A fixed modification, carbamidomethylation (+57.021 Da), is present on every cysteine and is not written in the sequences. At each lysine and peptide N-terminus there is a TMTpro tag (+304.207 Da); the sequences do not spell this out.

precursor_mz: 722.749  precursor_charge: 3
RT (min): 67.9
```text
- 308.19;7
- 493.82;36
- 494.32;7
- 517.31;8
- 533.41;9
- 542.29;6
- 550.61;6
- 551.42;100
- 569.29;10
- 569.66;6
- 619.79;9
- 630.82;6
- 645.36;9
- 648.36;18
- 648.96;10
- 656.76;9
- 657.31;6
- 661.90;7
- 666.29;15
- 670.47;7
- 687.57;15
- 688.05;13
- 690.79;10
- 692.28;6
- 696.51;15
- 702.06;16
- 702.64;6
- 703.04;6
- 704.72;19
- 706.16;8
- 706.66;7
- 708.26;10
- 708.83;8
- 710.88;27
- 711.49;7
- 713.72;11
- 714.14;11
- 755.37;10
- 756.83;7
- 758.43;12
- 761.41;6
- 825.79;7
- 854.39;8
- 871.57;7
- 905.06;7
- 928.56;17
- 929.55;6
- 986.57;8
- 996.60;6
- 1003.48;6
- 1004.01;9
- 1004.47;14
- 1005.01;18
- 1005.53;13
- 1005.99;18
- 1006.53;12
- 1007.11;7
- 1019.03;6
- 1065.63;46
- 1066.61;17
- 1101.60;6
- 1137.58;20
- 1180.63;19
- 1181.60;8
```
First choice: RLPVTDDHGLLQGVVSR
Chance of being right: 99%
Modified residues: only the fixed ones; Chemical formula: C88[13C]7H161N27[15N]2O28; Bond coverage: 7 of 16; Protein: Inosine-5'-monophosphate dehydrogenase (KY5_7226, A0A291QL94)
Annotated peaks: 517.31: y5, 645.36: y6 +Q, 758.43: y7 +L, 928.56: y9 +GL, 1065.63: y10 +H, 533.41: y10++, 1180.63: y11 +D, 986.57: b6, 493.82: b6++, 1101.60: b7 +D, 551.42: b7++, 619.79: b8++ +H, 704.72: b10++ +GL, 761.41: b11++ +L, 825.79: b12++ +Q, 996.60: b16++, 648.36: y12++ or b9++, 929.55: y9 iso1, 1066.61: y10 iso1, 1181.60: y11 iso1

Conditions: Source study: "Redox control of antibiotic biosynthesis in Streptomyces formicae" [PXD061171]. The sample originates from Streptomyces formicae. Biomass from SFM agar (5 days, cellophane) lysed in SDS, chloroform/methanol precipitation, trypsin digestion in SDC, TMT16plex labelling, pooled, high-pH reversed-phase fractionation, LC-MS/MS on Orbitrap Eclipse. Sample conditions: material: whole-cell biomass; medium: SFM agar; time: 5 days growth. Protein digestion was performed with trypsin. The peptide ions were fragmented by CID; the mass spectrometer was Orbitrap Eclipse. Expect fragment mass errors of up to 0.5 m/z.